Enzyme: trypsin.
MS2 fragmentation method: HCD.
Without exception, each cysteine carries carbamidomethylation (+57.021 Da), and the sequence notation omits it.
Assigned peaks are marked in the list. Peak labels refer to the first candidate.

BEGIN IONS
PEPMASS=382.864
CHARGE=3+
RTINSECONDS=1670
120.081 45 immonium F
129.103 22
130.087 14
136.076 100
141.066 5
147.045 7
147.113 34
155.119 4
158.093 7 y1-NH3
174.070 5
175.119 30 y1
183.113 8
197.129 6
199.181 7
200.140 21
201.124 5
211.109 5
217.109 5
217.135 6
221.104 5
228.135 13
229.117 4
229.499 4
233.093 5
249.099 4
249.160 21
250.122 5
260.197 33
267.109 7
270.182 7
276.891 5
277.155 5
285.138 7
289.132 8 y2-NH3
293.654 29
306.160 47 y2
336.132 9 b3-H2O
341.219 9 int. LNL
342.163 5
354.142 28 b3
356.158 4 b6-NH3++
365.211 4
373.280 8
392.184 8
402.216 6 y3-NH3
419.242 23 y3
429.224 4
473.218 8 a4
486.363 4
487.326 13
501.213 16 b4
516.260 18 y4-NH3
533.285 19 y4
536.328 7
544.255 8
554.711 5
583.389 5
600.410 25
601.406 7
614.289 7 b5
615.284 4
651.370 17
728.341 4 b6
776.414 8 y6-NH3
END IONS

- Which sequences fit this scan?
  #1 SEHFLNLMR (confidence 0.99)